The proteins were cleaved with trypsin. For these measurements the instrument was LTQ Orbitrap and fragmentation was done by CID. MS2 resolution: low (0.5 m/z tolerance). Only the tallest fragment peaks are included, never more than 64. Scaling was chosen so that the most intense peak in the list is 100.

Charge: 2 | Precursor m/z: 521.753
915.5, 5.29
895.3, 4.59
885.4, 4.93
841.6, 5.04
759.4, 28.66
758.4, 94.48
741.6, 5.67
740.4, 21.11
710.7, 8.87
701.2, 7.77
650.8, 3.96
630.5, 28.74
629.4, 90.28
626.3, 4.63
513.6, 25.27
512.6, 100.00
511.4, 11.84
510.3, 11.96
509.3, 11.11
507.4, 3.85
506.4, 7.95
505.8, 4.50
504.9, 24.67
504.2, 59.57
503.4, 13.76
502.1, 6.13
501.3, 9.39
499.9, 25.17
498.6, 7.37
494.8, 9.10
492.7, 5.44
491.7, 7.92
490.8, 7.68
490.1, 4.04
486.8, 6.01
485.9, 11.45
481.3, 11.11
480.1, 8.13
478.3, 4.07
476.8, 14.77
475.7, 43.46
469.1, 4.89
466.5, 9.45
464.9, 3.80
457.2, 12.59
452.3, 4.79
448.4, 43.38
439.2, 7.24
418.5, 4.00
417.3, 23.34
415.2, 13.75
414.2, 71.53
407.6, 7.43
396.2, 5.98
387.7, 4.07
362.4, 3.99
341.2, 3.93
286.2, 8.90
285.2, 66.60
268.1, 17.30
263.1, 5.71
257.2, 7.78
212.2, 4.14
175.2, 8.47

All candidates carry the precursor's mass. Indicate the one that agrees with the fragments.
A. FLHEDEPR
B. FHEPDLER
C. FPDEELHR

(B)
Tally of matched b and y ions: 3 for A, 10 for B and 3 for C.

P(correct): 99%
Interpreted peaks:
y1: 175.2
a2: 257.2
b2-NH3: 268.1
b2: 285.2
b3-H2O: 396.2
b3: 414.2
b3 iso1: 415.2
y3: 417.3
y7++: 448.4
prec-H2O++: 512.6
b5: 626.3
y5: 629.4
y5 iso1: 630.5
y6-H2O: 740.4
y6-H2O iso1: 741.6
y6: 758.4
y6 iso1: 759.4